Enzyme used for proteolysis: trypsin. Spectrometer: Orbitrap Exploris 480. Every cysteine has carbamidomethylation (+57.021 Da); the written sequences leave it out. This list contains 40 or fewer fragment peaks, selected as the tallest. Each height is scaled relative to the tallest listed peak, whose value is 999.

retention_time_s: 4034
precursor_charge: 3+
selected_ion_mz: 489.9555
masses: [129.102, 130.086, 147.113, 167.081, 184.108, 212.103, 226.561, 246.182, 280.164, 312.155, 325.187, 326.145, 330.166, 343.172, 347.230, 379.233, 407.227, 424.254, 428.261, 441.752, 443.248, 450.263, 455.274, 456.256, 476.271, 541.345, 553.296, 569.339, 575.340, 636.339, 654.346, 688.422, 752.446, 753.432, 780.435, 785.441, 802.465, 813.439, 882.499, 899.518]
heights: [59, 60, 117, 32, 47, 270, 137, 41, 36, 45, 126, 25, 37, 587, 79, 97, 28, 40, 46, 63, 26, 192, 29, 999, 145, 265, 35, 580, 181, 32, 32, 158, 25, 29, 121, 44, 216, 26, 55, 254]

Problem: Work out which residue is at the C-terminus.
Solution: Lysine, written K.

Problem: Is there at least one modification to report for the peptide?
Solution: No, none.

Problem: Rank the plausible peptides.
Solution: RADLIPNLVETVK
Probability: 99%

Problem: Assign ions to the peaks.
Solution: 147.11 is y1, 246.18 is y2, 347.23 is y3, 476.27 is y4, 575.34 is y5, 688.42 is y6, 802.47 is y7, 899.52 is y8, 450.26 is y8^2, 343.17 is b3, 456.26 is b4, 569.34 is b5, 780.44 is b7, 129.10 is y1-H2O, 130.09 is y1-NH3, 785.44 is y7-NH3, 882.50 is y8-NH3, 441.75 is y8-NH3^2, 326.15 is b3-NH3, 325.19 is b6-NH3^2, 428.26 is a4, 541.35 is a5, 184.11 is internal-PN-CO, 212.10 is internal-PN, 312.16 is internal-VET-H2O, 330.17 is internal-VET, 424.25 is internal-PNLV, 443.25 is internal-LVET, 553.30 is internal-PNLVE, 654.35 is internal-PNLVET

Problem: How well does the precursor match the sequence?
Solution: The theoretical m/z is 489.9558, which gives an error of -0.7 ppm.